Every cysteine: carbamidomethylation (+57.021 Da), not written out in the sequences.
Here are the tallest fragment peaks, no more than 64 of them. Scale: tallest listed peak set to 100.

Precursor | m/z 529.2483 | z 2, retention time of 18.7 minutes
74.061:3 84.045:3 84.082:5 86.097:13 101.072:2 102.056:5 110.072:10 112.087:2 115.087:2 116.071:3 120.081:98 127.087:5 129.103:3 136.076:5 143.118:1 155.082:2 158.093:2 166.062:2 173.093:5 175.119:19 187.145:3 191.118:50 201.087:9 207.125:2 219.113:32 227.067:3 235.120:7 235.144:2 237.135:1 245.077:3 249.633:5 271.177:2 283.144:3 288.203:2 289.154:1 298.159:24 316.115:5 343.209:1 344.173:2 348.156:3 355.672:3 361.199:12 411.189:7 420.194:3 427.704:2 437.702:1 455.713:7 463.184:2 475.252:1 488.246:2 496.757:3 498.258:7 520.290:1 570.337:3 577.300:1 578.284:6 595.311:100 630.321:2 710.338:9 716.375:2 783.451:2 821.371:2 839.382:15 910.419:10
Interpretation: FAEDPHWR, 99%
Modified residues: none
Formula: C49H64N14O13
Calculated monoisotopic mass: 1056.4777 Da
Mass error: +4.1 ppm
Matched intensity: 85%
Cleavages seen: 7 of 7
Protein match: Mannosylglycerate hydrolase MGH1-like glycoside hydrolase domain-containing protein (NITINOP_0664, A0A0S4KMP4)
Location: 845-852
Organism: Candidatus Nitrospira
Precursor neutral mass: 1056.482 Da
Stretches of unproven order: none
Assigned peaks:
74.061 3 n/a
84.045 3 E-18 immonium
84.082 5 n/a
86.097 13 n/a
101.072 2 n/a
102.056 5 E immonium
110.072 10 H immonium
112.087 2 R-17 immonium
115.087 2 n/a
116.071 3 n/a
120.081 98 F immonium
127.087 5 n/a
129.103 3 n/a
136.076 5 n/a
143.118 1 n/a
155.082 2 n/a
158.093 2 y1-17
166.062 2 n/a
173.093 5 AE-28 internal
175.119 19 y1
187.145 3 n/a
191.118 50 a2
201.087 9 AE internal
207.125 2 PH-28 internal
219.113 32 b2
227.067 3 ED-18 internal
235.120 7 PH internal
235.144 2 n/a
237.135 1 n/a
245.077 3 ED internal
249.633 5 n/a
271.177 2 n/a
283.144 3 n/a
288.203 2 n/a
289.154 1 n/a
298.159 24 y4^2
316.115 5 AED internal
343.209 1 n/a
344.173 2 y2-17
348.156 3 b3
355.672 3 y5^2
361.199 12 y2
411.189 7 y6-18^2
420.194 3 y6^2
427.704 2 n/a
437.702 1 n/a
455.713 7 y7^2
463.184 2 b4
475.252 1 n/a
488.246 2 n/a
496.757 3 n/a
498.258 7 y3
520.290 1 n/a
570.337 3 n/a
577.300 1 y4-18
578.284 6 y4-17
595.311 100 y4
630.321 2 n/a
710.338 9 y5
716.375 2 n/a
783.451 2 n/a
821.371 2 y6-18
839.382 15 y6
910.419 10 y7

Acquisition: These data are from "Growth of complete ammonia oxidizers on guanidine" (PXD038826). The sample derives from Candidatus Nitrospira inopinata. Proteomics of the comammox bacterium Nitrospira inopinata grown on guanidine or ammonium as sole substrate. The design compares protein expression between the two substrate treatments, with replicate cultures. Proteolysis: trypsin. Fragmentation was carried out by HCD, with Q Exactive HF as the instrument.